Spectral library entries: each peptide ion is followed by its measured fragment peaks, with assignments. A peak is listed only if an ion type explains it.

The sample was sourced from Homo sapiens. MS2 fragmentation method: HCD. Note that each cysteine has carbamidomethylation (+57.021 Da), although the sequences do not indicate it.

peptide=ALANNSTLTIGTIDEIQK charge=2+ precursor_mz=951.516
BEGIN PEAKS
1. 129.1026;223 (y1-H2O)
2. 130.0866;96 (y1-NH3)
3. 147.1133;95 (y1)
4. 157.1339;125 (a2)
5. 185.1286;222 (b2)
6. 186.0868;111 (int. AN)
7. 229.0939;81 (int. NN)
8. 243.1324;51 (int. EI)
9. 256.1640;79 (b3)
10. 258.1457;98 (y2-NH3)
11. 275.1721;98 (y2)
12. 370.2096;76 (b4)
13. 467.2228;81 (b5-NH3)
14. 484.2569;109 (b5)
15. 517.3007;92 (y4)
16. 554.2533;75 (b6-NH3)
17. 632.3220;266 (y5)
18. 655.3030;81 (b7-NH3)
19. 745.4136;114 (y6)
20. 846.4464;114 (y7)
21. 903.4813;999 (y8)
22. 1016.5684;309 (y9)
23. 1117.6194;580 (y10)
24. 1230.6965;302 (y11)
25. 1331.7469;268 (y12)
26. 1418.7599;104 (y13)
END PEAKS
How sure: 0.99

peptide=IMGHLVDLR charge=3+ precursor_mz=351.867
BEGIN PEAKS
1. 110.0715;235 (H immonium)
2. 158.0919;34 (y1-NH3)
3. 167.0925;59 (int. GH-CO)
4. 175.1189;125 (y1)
5. 195.0875;192 (int. GH)
6. 217.1368;64 (a2)
7. 223.1551;59 (int. HL-CO)
8. 251.1502;68 (int. HL)
9. 271.1762;50 (y2-NH3)
10. 288.2026;999 (y2)
11. 308.1709;64 (int. GHL)
12. 326.1278;236 (int. MGH)
13. 328.1869;21 (int. LVD)
14. 376.7242;149 (y6++)
15. 386.2048;12 (y3-NH3)
16. 403.2297;76 (y3)
17. 405.2336;87 (y7++)
18. 411.2167;66 (a4)
19. 439.2119;78 (b4)
20. 465.2448;90 (int. HLVD)
21. 470.7546;105 (y8++)
22. 502.2982;190 (y4)
23. 615.3820;374 (y5)
24. 752.4449;25 (y6)
25. 809.4598;70 (y7)
END PEAKS
How sure: 0.99

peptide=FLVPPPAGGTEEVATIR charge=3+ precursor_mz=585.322
BEGIN PEAKS
1. 102.0552;158 (E immonium)
2. 120.0809;411 (F immonium)
3. 141.1022;45 (int. PA-CO)
4. 143.1179;87 (int. VA-CO)
5. 145.0970;37 (int. AT-CO)
6. 155.0816;20 (int. AT-H2O)
7. 167.1177;46 (int. PP-CO)
8. 169.0970;61 (int. PA)
9. 169.1334;50 (int. VP-CO)
10. 171.1126;67 (int. VA)
11. 173.0922;77 (int. AT)
12. 175.1188;170 (y1)
13. 185.1649;40 (int. LV-CO)
14. 195.1128;95 (int. PP)
15. 197.1286;45 (int. VP)
16. 213.0870;31 (int. TE-H2O)
17. 213.1596;34 (int. LV)
18. 231.0973;50 (int. TE)
19. 233.1644;809 (a2)
20. 241.0817;33 (int. EE-H2O)
21. 259.0915;31 (int. EE)
22. 261.1593;999 (b2)
23. 271.1760;34 (y2-NH3)
24. 288.2029;79 (y2)
25. 360.2274;120 (b3)
26. 363.2020;102 (int. PPPA)
27. 380.1914;36 (int. PPAGG)
28. 389.2501;201 (y3)
29. 420.2244;40 (int. PPPAG)
30. 442.2775;49 (y4-H2O)
31. 457.2809;62 (b4)
32. 460.2870;572 (y4)
33. 477.2461;73 (int. PPPAGG)
34. 481.2417;19 (int. PPAGGT)
35. 554.3328;67 (b5)
36. 559.3558;373 (y5)
37. 591.8091;71 (y12-H2O++)
38. 600.8142;108 (y12++)
39. 640.3348;240 (y13-H2O++)
40. 649.3402;464 (y13++)
41. 670.3876;38 (y6-H2O)
42. 688.3982;340 (y6)
43. 688.8625;150 (y14-H2O++)
44. 697.8664;224 (y14++)
45. 817.4406;201 (y7)
46. 836.4632;29 (b9)
47. 975.5121;47 (y9)
48. 1014.5203;36 (y10-H2O)
49. 1032.5315;156 (y10)
50. 1085.5560;31 (y11-H2O)
51. 1103.5651;82 (y11)
52. 1182.6152;107 (y12-H2O)
53. 1200.6201;184 (y12)
54. 1297.6744;66 (y13)
END PEAKS
How sure: 0.99